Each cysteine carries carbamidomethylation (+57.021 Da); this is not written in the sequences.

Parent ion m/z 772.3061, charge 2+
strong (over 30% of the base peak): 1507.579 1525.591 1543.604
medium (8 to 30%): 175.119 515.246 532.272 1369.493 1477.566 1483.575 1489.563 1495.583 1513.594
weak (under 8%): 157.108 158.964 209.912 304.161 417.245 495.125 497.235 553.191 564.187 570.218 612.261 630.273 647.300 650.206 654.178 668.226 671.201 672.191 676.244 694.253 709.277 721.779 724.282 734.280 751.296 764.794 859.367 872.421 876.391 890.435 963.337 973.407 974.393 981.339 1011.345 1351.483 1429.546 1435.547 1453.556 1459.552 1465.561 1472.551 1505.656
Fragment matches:
- 1543.604: prec+
- 175.119: y1+
- 532.272: y4+
- 1369.493: b15+
- 515.246: y4-NH3+
- 417.245: y3+
- 654.178: b9+
- 630.273: y5-NH3+
- 872.421: y7-H2O+
- 1351.483: b15-H2O+
- 157.108: y1-H2O+
- 647.300: y5+
- 304.161: y2+
- 676.244: b15-H2O++
- 890.435: y7+
- 564.187: b13++
Shortlist:
1) GGSGGGGGESRDDIER with a calcium ion in place of two protons (+37.947 Da) (unlocalised) - 40%
Measured neutral mass: 1542.598 Da

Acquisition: The sample derives from Nitrososphaera viennensis EN76. Experimental condition: strain: EN76; material: membrane fraction; medium: freshwater medium with ammonium chloride and pyruvate; setting: continuous bioreactor culture; extract: n-dodecyl-beta-D-maltoside solubilised membrane proteins, gel bands. The protease here was trypsin. What were the spectra measured on? Q Exactive HF. These are deconvoluted peaks, so an ion of higher charge, the precursor included, can appear at its 1+ m/z.